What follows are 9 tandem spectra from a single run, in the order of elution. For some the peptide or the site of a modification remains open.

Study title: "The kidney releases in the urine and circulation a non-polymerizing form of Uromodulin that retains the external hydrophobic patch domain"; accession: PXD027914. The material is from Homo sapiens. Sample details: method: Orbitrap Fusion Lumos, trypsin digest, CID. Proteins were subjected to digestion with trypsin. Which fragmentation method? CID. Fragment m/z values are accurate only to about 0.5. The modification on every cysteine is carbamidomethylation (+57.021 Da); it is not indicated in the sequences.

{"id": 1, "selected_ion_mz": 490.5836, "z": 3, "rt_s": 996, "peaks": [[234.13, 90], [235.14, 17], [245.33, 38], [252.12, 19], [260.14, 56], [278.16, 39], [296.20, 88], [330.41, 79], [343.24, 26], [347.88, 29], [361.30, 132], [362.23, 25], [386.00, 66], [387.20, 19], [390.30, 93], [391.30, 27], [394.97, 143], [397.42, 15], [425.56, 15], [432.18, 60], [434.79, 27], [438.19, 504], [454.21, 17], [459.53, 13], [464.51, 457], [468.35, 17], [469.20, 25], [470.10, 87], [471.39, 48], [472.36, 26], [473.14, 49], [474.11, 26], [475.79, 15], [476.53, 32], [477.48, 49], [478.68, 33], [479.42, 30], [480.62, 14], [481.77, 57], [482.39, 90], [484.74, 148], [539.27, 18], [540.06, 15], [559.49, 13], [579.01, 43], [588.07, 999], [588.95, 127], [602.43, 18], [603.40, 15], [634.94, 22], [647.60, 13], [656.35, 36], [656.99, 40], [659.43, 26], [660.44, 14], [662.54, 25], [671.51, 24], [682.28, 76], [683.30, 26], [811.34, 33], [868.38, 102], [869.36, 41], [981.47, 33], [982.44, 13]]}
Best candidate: GTHPSSDEGIVSRK - almost certain
Share of listed intensity explained: 57%
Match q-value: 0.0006
Neutral mass: 1468.729 Da
Fragment annotation:
b3-18 278.16
b3 296.20
y3 390.30
y3 iso1 391.30
y7(2+) 394.97
b9(2+) 434.79
y12(3+) 438.19
y4-18 471.39
b10-18(2+) 482.39
prec-18(3+) 484.74
y11(2+) 588.07
y12(2+) 656.35
y6 659.43
y6 iso1 660.44
b13(2+) 662.54
b7 682.28
b7 iso1 683.30
b8 811.34
b9 868.38
b9 iso1 869.36
b10 981.47
b10 iso1 982.44

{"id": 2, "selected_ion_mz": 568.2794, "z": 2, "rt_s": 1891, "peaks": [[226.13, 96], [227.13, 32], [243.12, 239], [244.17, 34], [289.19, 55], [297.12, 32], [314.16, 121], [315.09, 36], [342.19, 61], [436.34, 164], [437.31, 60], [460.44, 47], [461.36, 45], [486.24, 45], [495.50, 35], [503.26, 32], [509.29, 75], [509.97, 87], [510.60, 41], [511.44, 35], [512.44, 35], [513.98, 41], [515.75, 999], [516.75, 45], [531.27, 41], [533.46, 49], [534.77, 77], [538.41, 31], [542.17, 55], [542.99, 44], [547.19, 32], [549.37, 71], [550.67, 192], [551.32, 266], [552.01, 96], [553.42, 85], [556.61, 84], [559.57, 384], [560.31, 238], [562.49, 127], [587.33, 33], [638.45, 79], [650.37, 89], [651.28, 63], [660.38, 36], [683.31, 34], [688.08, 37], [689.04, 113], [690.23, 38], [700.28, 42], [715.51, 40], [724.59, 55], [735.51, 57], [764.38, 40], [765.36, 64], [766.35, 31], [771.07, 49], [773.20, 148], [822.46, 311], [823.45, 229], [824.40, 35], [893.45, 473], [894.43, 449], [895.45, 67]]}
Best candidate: NQAGDTIFNR - almost certain
Share of listed intensity explained: 34%
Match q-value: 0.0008
Neutral mass: 1134.544 Da
Fragment annotation:
b2-17 226.13
b2 243.12
y2 289.19
b3-17 297.12
b3 314.16
y3 436.34
y3 iso1 437.31
b5 486.24
y4 549.37
prec-18(2+) 559.57
b6 587.33
y5 650.37
b7-17 683.31
b7 700.28
y6 765.36
y6 iso1 766.35
y7 822.46
y8 893.45

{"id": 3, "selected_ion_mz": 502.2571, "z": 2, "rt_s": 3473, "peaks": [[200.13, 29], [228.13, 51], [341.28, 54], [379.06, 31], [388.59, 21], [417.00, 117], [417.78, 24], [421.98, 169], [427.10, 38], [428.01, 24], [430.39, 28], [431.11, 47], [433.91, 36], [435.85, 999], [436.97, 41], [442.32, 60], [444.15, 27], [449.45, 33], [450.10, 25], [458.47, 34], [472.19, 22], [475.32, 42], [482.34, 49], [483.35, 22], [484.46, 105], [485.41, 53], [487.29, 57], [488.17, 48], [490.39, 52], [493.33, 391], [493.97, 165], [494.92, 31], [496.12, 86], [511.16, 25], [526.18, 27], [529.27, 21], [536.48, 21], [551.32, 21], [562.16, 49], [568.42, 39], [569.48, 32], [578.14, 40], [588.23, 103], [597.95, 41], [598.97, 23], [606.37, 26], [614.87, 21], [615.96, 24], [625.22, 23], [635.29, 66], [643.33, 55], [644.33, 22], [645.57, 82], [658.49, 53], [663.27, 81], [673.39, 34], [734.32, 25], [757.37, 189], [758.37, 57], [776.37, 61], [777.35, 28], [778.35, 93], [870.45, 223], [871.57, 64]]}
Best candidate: NILTSNNID - almost certain
Share of listed intensity explained: 30%
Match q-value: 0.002
Neutral mass: 1002.500 Da
Fragment annotation:
a2 200.13
b2 228.13
b3 341.28
b4 442.32
prec-18(2+) 493.33
b5 529.27
y5 562.16
b6-18 625.22
b6 643.33
b6 iso1 644.33
y6 663.27
b7 757.37
y7 776.37
y7 iso1 777.35
b8 870.45
b8 iso1 871.57

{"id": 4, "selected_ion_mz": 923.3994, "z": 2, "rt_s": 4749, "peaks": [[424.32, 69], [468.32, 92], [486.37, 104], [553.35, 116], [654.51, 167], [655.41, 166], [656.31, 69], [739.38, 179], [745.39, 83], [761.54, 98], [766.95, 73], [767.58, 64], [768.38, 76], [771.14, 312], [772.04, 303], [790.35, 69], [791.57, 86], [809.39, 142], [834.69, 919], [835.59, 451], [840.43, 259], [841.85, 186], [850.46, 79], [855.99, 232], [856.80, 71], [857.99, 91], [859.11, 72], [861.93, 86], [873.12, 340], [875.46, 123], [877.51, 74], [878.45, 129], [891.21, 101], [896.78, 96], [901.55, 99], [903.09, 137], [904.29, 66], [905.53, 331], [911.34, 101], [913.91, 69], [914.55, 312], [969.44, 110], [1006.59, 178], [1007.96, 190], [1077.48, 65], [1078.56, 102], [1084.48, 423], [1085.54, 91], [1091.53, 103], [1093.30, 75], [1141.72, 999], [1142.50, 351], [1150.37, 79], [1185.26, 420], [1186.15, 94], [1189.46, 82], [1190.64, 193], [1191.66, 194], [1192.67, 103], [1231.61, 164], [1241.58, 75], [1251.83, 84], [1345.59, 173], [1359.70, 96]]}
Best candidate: IDGSQNFN[Deamidated]ETWENYK - almost certain
Share of listed intensity explained: 21%
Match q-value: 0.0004
Neutral mass: 1844.784 Da
Fragment annotation:
y3 424.32
y4 553.35
y5 739.38
b7-17 745.39
y13(2+) 809.39
y6 840.43
b8 877.51
prec-18(2+) 914.55
y7 969.44
b9 1006.59
y8 1084.48
y8 iso1 1085.54
y9 1231.61
y10 1345.59

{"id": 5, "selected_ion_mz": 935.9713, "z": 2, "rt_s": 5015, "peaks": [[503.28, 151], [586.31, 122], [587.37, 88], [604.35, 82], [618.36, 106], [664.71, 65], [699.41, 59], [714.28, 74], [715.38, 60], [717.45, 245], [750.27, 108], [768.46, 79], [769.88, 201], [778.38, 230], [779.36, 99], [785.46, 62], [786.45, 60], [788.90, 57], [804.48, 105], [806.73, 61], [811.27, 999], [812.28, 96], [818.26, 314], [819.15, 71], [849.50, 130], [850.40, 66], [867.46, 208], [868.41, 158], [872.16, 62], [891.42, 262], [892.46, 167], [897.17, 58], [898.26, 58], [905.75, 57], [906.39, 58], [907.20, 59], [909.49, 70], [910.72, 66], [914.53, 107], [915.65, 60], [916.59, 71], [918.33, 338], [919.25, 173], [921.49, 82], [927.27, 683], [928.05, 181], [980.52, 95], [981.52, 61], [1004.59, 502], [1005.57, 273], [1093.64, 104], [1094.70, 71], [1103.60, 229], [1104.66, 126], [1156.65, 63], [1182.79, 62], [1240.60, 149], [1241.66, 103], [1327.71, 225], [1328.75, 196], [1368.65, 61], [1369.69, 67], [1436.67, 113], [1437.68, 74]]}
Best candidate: EATEISHVLLCN[Deamidated]VTQR - almost certain
Share of listed intensity explained: 47%
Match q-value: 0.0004
Neutral mass: 1869.928 Da
Fragment annotation:
y4 503.28
y5 618.36
b7-18 750.27
b7 768.46
y6 778.38
y6 iso1 779.36
y13(2+) 785.46
b8 867.46
y7 891.42
y7 iso1 892.46
prec-18(2+) 927.27
b9 980.52
b9 iso1 981.52
y8 1004.59
y8 iso1 1005.57
b10 1093.64
b10 iso1 1094.70
y9 1103.60
y9 iso1 1104.66
y10 1240.60
y10 iso1 1241.66
y11 1327.71
y11 iso1 1328.75
b12 1368.65

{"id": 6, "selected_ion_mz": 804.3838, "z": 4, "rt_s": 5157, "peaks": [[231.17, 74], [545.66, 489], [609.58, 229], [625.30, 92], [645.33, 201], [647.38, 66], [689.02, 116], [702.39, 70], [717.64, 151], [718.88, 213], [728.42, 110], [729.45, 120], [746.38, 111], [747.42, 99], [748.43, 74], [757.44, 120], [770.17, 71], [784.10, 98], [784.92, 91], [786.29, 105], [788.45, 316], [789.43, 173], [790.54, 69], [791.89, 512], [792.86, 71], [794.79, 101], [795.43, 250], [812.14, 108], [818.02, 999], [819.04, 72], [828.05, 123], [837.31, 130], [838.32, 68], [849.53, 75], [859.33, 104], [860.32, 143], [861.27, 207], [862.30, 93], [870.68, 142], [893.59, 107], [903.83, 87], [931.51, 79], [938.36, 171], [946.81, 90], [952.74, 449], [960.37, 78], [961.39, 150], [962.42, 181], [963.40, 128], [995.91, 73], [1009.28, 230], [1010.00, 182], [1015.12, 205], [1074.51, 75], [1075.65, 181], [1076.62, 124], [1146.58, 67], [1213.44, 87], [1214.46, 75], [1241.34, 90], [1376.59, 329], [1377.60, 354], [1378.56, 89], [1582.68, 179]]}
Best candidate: TSGIFVKPVNMDNLEKETNSGYSGM[Oxidation]WHR with an M+1 precursor - more likely than not
Neutral mass: 3213.506 Da (M+1 peak)
Fragment annotation:
y4 645.33
y5 702.39
y20(3+) 795.43
y21(3+) 828.05
y14(2+) 849.53
y22(3+) 870.68
y23(3+) 903.83
y8 or y26(3+) 1009.28
a11 1146.58
b22(2+) 1213.44
y21(2+) 1241.34

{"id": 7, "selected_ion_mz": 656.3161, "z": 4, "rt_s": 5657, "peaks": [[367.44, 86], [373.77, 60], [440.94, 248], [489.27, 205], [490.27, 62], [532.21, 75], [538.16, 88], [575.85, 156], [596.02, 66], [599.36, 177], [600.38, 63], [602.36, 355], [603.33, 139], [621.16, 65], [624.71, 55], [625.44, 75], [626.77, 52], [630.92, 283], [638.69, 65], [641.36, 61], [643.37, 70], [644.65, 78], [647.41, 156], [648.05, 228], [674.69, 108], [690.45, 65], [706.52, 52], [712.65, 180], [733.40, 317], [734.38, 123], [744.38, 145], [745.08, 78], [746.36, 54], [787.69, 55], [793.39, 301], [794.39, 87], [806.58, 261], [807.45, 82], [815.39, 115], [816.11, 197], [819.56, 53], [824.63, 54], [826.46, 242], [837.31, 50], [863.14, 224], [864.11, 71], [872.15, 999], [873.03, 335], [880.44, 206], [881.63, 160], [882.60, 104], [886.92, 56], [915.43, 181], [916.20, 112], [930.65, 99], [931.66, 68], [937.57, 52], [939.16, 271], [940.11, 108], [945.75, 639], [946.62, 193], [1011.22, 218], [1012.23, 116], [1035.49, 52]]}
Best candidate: HGIQYFN[Deamidated]NNTQHSSLFMLNEVK - less likely or HGIQYFNN[Deamidated]NTQHSSLFMLNEVK - less likely or HGIQYFNNN[Deamidated]TQHSSLFMLNEVK - less likely or HGIQYFNNNTQ[Deamidated]HSSLFMLNEVK - less likely
Same sequence; the site is what is uncertain.
Neutral mass: 2621.235 Da
Fragment annotation (best match):
y6(2+) 367.44
b6(2+) 373.77
y7(2+) 440.94
y4 489.27
y4 iso1 490.27
b5 599.36
b5 iso1 600.38
y5 602.36
y5 iso1 603.33
b16(3+) 630.92
y6 733.40
y6 iso1 734.38
b6 746.36
b20(3+) 793.39
b14-18(2+) 806.58
b14(2+) or y14-18(2+) 815.39
y14(2+) 824.63
b15-18(2+) 863.14
b15(2+) 872.15
y7 880.44
y16(2+) 939.16
b16(2+) 945.75
b17(2+) 1011.22

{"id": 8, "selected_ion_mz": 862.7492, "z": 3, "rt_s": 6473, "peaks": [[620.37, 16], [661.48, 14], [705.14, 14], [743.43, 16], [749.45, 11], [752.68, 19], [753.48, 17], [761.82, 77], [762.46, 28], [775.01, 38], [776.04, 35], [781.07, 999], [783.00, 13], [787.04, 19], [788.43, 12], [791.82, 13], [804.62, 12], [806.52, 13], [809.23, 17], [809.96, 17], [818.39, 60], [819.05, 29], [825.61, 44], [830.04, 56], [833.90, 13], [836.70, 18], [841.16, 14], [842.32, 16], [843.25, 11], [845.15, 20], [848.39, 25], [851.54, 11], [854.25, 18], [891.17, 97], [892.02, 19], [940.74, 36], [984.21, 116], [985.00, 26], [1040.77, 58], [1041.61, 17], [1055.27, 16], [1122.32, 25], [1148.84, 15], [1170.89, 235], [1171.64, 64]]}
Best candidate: VFPYISVMVNN[Deamidated]GSLSYDHSKDGR - more likely than not or VFPYISVMVN[Deamidated]NGSLSYDHSKDGR - less likely
Same sequence; the site is what is uncertain.
Neutral mass: 2585.226 Da
Fragment annotation (best match):
b14(2+) 761.82
y21(3+) 781.07
y15(2+) 825.61
y16(2+) 891.17
y17(2+) 940.74
y18(2+) 984.21
y19(2+) 1040.77
y20(2+) 1122.32
y21(2+) 1170.89

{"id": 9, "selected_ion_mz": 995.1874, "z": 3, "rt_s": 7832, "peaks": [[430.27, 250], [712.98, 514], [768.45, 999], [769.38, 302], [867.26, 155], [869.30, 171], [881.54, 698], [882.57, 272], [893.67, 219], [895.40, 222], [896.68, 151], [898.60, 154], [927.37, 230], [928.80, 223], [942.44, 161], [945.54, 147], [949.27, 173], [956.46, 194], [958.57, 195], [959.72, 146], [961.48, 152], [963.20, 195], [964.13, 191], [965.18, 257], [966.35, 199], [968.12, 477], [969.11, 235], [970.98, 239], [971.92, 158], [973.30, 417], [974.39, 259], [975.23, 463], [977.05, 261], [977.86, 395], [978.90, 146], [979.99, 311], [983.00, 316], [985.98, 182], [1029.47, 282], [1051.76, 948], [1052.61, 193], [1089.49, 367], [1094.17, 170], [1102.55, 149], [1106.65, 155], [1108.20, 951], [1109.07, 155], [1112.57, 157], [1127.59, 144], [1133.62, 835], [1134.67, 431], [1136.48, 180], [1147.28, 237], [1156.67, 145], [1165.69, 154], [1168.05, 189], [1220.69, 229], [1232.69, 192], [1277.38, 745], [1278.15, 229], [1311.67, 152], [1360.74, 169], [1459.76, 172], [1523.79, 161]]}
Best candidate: ALDRESQSFYNLVVQVHDLPQIPASR with an M+1 precursor - almost certain
Share of listed intensity explained: 49%
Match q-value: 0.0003
Neutral mass: 2982.540 Da (M+1 peak)
Fragment annotation:
y4 430.27
b12(2+) 712.98
y7 768.45
y7 iso1 769.38
y8 881.54
y8 iso1 882.57
y16(2+) 893.67
y23(3+) 895.40
y17(2+) 975.23
b18(2+) 1051.76
b19(2+) 1108.20
y10 1133.62
y10 iso1 1134.67
b21(2+) 1220.69
y11 1232.69
b22(2+) 1277.38
b11 1311.67
y12 1360.74
y13 1459.76
b13 1523.79